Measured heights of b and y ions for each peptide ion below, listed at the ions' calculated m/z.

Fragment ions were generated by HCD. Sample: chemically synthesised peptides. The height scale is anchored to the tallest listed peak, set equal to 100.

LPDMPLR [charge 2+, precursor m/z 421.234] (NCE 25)
MZ 175.119 INT 2 = y1
MZ 211.144 INT 4 = b2
MZ 258.652 INT 1 = y4^2
MZ 288.203 INT 1 = y2
MZ 326.171 INT 2 = b3
MZ 364.692 INT 100 = y6^2
MZ 385.256 INT 11 = y3
MZ 457.212 INT 1 = b4
MZ 516.296 INT 13 = y4
MZ 554.264 INT 1 = b5
MZ 631.323 INT 24 = y5
MZ 728.376 INT 18 = y6

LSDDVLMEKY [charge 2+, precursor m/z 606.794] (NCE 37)
MZ 182.081 INT 14 = y1
MZ 201.123 INT 47 = b2
MZ 310.176 INT 100 = y2
MZ 316.150 INT 11 = b3
MZ 431.177 INT 34 = b4
MZ 439.219 INT 35 = y3
MZ 530.246 INT 44 = b5
MZ 570.259 INT 49 = y4
MZ 683.343 INT 33 = y5
MZ 782.412 INT 11 = y6
MZ 897.439 INT 10 = y7
MZ 1012.466 INT 14 = y8
MZ 1099.498 INT 25 = y9

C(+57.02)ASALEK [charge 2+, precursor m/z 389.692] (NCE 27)
MZ 147.113 INT 58 = y1
MZ 232.075 INT 22 = b2
MZ 276.155 INT 27 = y2
MZ 319.107 INT 5 = b3
MZ 389.239 INT 72 = y3
MZ 390.144 INT 5 = b4
MZ 460.277 INT 18 = y4
MZ 547.309 INT 100 = y5
MZ 618.346 INT 29 = y6

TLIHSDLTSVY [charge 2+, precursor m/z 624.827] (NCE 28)
MZ 182.081 INT 100 = y1
MZ 215.139 INT 6 = b2
MZ 281.150 INT 30 = y2
MZ 328.223 INT 1 = b3
MZ 334.174 INT 1 = b6^2
MZ 368.182 INT 3 = y3
MZ 390.716 INT 6 = b7^2
MZ 441.240 INT 4 = b8^2
MZ 465.282 INT 9 = b4
MZ 469.229 INT 2 = y4
MZ 484.756 INT 6 = b9^2
MZ 534.290 INT 2 = b10^2
MZ 552.314 INT 5 = b5
MZ 667.341 INT 15 = b6
MZ 780.425 INT 28 = b7
MZ 881.473 INT 20 = b8
MZ 921.431 INT 1 = y8
MZ 968.505 INT 43 = b9
MZ 1034.515 INT 2 = y9
MZ 1067.573 INT 13 = b10

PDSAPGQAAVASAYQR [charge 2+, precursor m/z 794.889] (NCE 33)
MZ 175.119 INT 12 = y1
MZ 213.087 INT 14 = b2
MZ 300.119 INT 13 = b3
MZ 371.156 INT 9 = b4
MZ 466.241 INT 3 = y3
MZ 609.815 INT 7 = y12^2
MZ 624.310 INT 13 = y5
MZ 695.347 INT 15 = y6
MZ 794.416 INT 100 = y7
MZ 865.453 INT 11 = y8
MZ 936.490 INT 19 = y9
MZ 1064.548 INT 5 = y10
MZ 1121.570 INT 9 = y11
MZ 1218.623 INT 47 = y12
MZ 1376.692 INT 4 = y14

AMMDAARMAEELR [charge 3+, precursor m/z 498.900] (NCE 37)
MZ 175.119 INT 32 = y1
MZ 203.085 INT 14 = b2
MZ 288.203 INT 53 = y2
MZ 417.246 INT 10 = y3
MZ 452.737 INT 2 = y7^2
MZ 488.256 INT 7 = y8^2
MZ 523.774 INT 74 = y9^2
MZ 546.288 INT 6 = y4
MZ 581.288 INT 40 = y10^2
MZ 617.325 INT 14 = y5
MZ 646.808 INT 100 = y11^2
MZ 712.328 INT 14 = y12^2
MZ 747.328 INT 3 = b7
MZ 748.366 INT 19 = y6

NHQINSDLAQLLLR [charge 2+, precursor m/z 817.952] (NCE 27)
MZ 175.119 INT 8 = y1
MZ 252.109 INT 100 = b2
MZ 288.203 INT 6 = y2
MZ 380.168 INT 43 = b3
MZ 401.287 INT 7 = y3
MZ 493.252 INT 26 = b4
MZ 514.371 INT 6 = y4
MZ 561.270 INT 1 = b10^2
MZ 607.295 INT 7 = b5
MZ 617.812 INT 1 = b11^2
MZ 642.430 INT 6 = y5
MZ 692.401 INT 3 = y12^2
MZ 694.327 INT 2 = b6
MZ 713.467 INT 10 = y6
MZ 760.931 INT 30 = y13^2
MZ 826.551 INT 15 = y7
MZ 922.438 INT 3 = b8
MZ 941.578 INT 8 = y8
MZ 993.475 INT 3 = b9
MZ 1028.610 INT 15 = y9
MZ 1121.533 INT 2 = b10
MZ 1142.653 INT 45 = y10
MZ 1234.617 INT 3 = b11
MZ 1255.737 INT 44 = y11
MZ 1347.702 INT 2 = b12
MZ 1383.795 INT 42 = y12
MZ 1460.786 INT 2 = b13

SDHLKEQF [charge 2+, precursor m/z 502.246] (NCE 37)
MZ 166.086 INT 43 = y1
MZ 203.066 INT 9 = b2
MZ 294.145 INT 7 = y2
MZ 340.125 INT 100 = b3
MZ 355.677 INT 8 = b6^2
MZ 401.216 INT 19 = y6^2
MZ 419.706 INT 6 = b7^2
MZ 423.187 INT 2 = y3
MZ 453.209 INT 47 = b4
MZ 458.730 INT 4 = y7^2
MZ 551.282 INT 17 = y4
MZ 581.304 INT 8 = b5
MZ 664.366 INT 17 = y5
MZ 710.347 INT 8 = b6
MZ 801.425 INT 5 = y6
MZ 838.405 INT 4 = b7

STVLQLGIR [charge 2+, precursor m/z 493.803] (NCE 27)
MZ 175.119 INT 7 = y1
MZ 189.087 INT 29 = b2
MZ 288.155 INT 24 = b3
MZ 288.203 INT 4 = y2
MZ 293.687 INT 3 = y5^2
MZ 345.224 INT 30 = y3
MZ 350.229 INT 6 = y6^2
MZ 399.763 INT 9 = y7^2
MZ 401.239 INT 8 = b4
MZ 450.287 INT 2 = y8^2
MZ 458.309 INT 36 = y4
MZ 529.298 INT 3 = b5
MZ 586.367 INT 77 = y5
MZ 642.382 INT 2 = b6
MZ 699.451 INT 100 = y6
MZ 798.520 INT 55 = y7
MZ 812.488 INT 1 = b8
MZ 899.567 INT 1 = y8

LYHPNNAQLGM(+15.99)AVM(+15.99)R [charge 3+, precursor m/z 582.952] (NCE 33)
MZ 175.119 INT 34 = y1
MZ 277.155 INT 3 = b2
MZ 313.158 INT 6 = b5^2
MZ 320.151 INT 11 = y5^2
MZ 322.154 INT 17 = y2
MZ 348.662 INT 9 = y6^2
MZ 370.180 INT 23 = b6^2
MZ 405.204 INT 13 = y7^2
MZ 405.698 INT 43 = b7^2
MZ 414.214 INT 76 = b3
MZ 421.223 INT 34 = y3
MZ 469.728 INT 15 = b8^2
MZ 492.260 INT 66 = y4
MZ 554.780 INT 7 = b10^2
MZ 625.309 INT 12 = b5
MZ 639.295 INT 31 = y5
MZ 667.321 INT 4 = y12^2
MZ 696.317 INT 100 = y6
MZ 739.352 INT 54 = b6
MZ 809.401 INT 40 = y7
MZ 810.389 INT 75 = b7
MZ 817.382 INT 3 = y14^2
MZ 937.459 INT 7 = y8
MZ 938.448 INT 85 = b8
MZ 1051.532 INT 6 = b9
MZ 1108.553 INT 9 = b10